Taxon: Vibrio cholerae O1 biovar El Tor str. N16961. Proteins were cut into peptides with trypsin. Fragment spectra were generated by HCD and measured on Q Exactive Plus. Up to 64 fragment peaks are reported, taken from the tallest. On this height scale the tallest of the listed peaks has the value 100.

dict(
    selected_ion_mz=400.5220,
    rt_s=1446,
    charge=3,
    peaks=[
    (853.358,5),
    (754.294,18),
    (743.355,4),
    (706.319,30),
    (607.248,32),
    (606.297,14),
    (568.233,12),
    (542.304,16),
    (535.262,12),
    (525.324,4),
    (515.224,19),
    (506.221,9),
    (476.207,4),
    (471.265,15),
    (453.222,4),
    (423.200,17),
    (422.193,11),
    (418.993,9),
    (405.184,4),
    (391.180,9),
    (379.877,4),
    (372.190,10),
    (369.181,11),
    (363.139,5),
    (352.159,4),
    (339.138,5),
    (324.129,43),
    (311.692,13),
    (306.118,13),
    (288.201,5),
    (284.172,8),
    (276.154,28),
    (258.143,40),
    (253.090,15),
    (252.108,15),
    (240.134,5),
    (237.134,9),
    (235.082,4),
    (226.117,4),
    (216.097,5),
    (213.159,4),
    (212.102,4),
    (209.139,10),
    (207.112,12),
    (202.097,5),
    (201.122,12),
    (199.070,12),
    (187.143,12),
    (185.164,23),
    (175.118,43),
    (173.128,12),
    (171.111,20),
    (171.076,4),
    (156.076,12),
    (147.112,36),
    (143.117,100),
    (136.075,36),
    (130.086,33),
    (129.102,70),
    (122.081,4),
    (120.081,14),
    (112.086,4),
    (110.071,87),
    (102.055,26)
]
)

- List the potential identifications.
  AVADHVSEDEK
Est. probability: 0.99
Lower-ranked matches: none

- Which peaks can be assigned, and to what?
  147.112 [y1], 276.154 [y2], 391.180 [y3], 607.248 [y5], 706.319 [y6], 422.193 [y7^2], 515.224 [y9^2], 171.111 [b2], 129.102 [y1-H2O], 130.086 [y1-NH3], 258.143 [y2-H2O], 506.221 [y9-H2O^2], 143.117 [a2], 209.139 [int. HV-CO], 237.134 [int. HV], 253.090 [int. DH], 324.129 [int. ADH], 352.159 [int. DHV], 102.055 [imm(E)], 110.071 [imm(H)]

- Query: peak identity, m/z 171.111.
  That's b2 at m/z 171.111, in other words the first 2 residues (AV), charge 1+.

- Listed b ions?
  b2.